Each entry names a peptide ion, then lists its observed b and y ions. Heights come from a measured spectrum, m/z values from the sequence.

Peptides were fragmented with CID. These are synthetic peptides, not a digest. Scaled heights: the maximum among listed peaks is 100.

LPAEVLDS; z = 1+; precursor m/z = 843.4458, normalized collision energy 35
282.181 3 b3
411.224 19 b4
510.292 61 b5
562.272 2 y5
623.376 48 b6
730.362 9 y7
738.403 100 b7

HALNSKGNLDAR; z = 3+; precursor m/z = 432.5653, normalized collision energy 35
175.119 6 y1
181.095 13 y3(2+)
209.103 49 b2
237.637 3 y4(2+)
246.156 66 y2
294.659 3 y5(2+)
322.187 7 b3
323.169 3 y6(2+)
326.182 3 b6(2+)
354.693 8 b7(2+)
361.183 34 y3
387.217 9 y7(2+)
411.714 13 b8(2+)
436.230 6 b4
468.257 4 b9(2+)
474.267 23 y4
487.754 17 y9(2+)
523.262 29 b5
525.770 49 b10(2+)
544.296 89 y10(2+)
561.289 3 b11(2+)
579.815 68 y11(2+)
588.310 18 y5
645.331 100 y6
651.357 8 b6
773.426 3 y7
860.458 3 y8

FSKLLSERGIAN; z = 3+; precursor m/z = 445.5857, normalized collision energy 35
133.061 5 y1
204.098 5 y2
235.108 4 b2
295.189 6 b5(2+)
330.177 4 y6(2+)
338.705 5 b6(2+)
363.203 1 b3
373.693 3 y7(2+)
374.203 2 y4
403.226 5 b7(2+)
430.235 6 y8(2+)
476.287 2 b4
481.277 11 b8(2+)
509.788 2 b9(2+)
550.825 3 y10(2+)
566.330 61 b10(2+)
589.371 7 b5
594.341 5 y11(2+)
601.848 100 b11(2+)
659.347 13 y6
676.403 1 b6
746.379 1 y7

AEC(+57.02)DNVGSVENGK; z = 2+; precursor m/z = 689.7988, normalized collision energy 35
204.134 2 y2
318.177 18 y3
361.118 7 b3
395.209 3 y8(2+)
447.220 46 y4
452.230 3 y9(2+)
476.145 11 b4
509.744 3 y10(2+)
546.288 30 y5
590.188 100 b5
633.320 30 y6
654.280 34 y12(2+)
746.277 11 b7
789.410 25 y8
833.309 15 b8
903.453 23 y9
932.378 16 b9
1018.480 13 y10
1061.420 8 b10
1175.463 7 b11
1178.511 8 y11
1232.485 3 b12

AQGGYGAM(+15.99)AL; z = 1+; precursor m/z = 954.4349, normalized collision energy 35
350.174 5 y3
421.212 2 y4
477.209 6 b5
478.233 9 y5
534.231 3 b6
605.268 12 b7
641.296 21 y6
698.318 17 y7
752.303 41 b8
755.339 100 y8
823.340 76 b9
883.398 3 y9

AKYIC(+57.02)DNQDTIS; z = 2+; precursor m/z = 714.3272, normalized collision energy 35
219.134 3 y2
320.182 1 y3
435.209 1 y4
476.287 6 b4
497.227 2 b8(2+)
554.740 10 b9(2+)
563.267 4 y5
605.264 47 b10(2+)
636.317 20 b5
661.806 100 b11(2+)
677.310 6 y6
678.809 3 y11(2+)
751.344 14 b6
792.337 4 y7
865.387 7 b7
952.368 4 y8
993.446 23 b8
1065.452 1 y9
1108.473 19 b9
1209.521 25 b10

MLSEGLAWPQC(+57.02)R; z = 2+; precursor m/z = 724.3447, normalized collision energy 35
335.150 2 y2
461.206 1 b4
463.208 1 y3
518.228 1 b5
560.261 100 y4
602.282 8 y10(2+)
631.312 7 b6
658.824 2 y11(2+)
702.349 21 b7
746.340 53 y5
817.377 27 y6
888.428 44 b8
930.461 3 y7
985.481 1 b9
987.483 8 y8
1113.540 2 b10
1116.526 2 y9
1203.557 4 y10
1273.570 2 b11